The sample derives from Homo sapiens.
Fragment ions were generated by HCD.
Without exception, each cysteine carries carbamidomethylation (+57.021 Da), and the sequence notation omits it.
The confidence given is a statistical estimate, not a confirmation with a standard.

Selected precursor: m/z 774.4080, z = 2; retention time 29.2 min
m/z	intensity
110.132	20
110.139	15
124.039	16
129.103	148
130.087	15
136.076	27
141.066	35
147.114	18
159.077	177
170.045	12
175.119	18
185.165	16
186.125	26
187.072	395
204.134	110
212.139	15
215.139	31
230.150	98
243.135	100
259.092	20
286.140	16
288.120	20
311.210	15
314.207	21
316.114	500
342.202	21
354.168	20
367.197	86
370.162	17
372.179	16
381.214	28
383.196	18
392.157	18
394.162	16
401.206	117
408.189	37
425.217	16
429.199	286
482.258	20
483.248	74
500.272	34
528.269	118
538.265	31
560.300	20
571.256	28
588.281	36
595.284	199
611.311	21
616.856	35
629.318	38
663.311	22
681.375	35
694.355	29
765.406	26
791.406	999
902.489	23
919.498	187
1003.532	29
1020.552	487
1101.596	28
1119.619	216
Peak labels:
ion	m/z
y1-18	129.103
y1-17	130.087
imm Y	136.076
y1	147.114
a2	159.077
y2-18	186.125
b2	187.072
y2	204.134
int TK-18	212.139
int EL-28	215.139
int TK	230.150
int EL	243.135
int EE	259.092
a3	288.120
int LVT	314.207
b3	316.114
int ELV	342.202
int EEL-18	354.168
y3	367.197
int EEL	372.179
int GGNY	392.157
a4	401.206
int PVGGN	425.217
b4	429.199
a5	500.272
b5	528.269
y5	538.265
int PVGGNY	588.281
y6	595.284
b6-18	611.311
y12^2	616.856
b6	629.318
y13^2	681.375
y7	694.355
p-18^2	765.406
y8	791.406
y9	919.498
y10-17	1003.532
y10	1020.552
y11-18	1101.596
y11	1119.619
Sequences that fit: {"GEELVTKPVGGNYGK": "confident"}
PTMs: none
Theoretical neutral mass: 1546.7991 Da
Mass error: +1.5 ppm
Residues whose order the peaks leave open: G1-E2, G11-N12